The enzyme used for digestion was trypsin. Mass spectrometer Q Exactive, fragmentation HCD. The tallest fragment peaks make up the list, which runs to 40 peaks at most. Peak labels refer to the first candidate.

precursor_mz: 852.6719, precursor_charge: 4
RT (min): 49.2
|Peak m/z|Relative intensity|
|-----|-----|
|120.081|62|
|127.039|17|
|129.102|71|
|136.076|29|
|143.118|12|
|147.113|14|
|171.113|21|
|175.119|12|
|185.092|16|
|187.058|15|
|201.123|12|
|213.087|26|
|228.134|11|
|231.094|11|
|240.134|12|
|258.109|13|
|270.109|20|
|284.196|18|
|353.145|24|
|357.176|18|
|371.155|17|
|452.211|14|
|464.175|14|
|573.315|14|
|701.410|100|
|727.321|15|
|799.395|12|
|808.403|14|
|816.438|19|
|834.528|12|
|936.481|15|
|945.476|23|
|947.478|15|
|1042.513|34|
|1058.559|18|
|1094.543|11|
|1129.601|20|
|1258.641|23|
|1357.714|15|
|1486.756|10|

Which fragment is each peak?
* 120.081 = immonium F
* 129.102 = y1-H2O+
* 136.076 = immonium Y
* 143.118 = a2+
* 147.113 = y1+
* 171.113 = b2+
* 185.092 = internal-PD-CO
* 201.123 = internal-TV
* 213.087 = internal-PD
* 228.134 = internal-VQ
* 258.109 = internal-QE
* 270.109 = internal-PDG
* 284.196 = b3+
* 357.176 = internal-VQE
* 371.155 = internal-PDGT
* 701.410 = y6+
* 816.438 = y7+
* 936.481 = y17++
* 945.476 = y8+
* 947.478 = b9+
* 1042.513 = y19++
* 1058.559 = y9+
* 1094.543 = b10+
* 1129.601 = y10+
* 1258.641 = y11+
* 1357.714 = y12+
* 1486.756 = y13+

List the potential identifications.
LGLADKYEGFTEPDGTVQEVEALEDGPRPFK, almost certain

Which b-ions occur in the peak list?
b2, b3, b9 and b10.

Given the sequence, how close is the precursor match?
By calculation the m/z is 852.6715, which means an error of +0.5 ppm.

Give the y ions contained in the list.
y1, y6, y7, y8, y9, y10, y11, y12, y13, y17 and y19.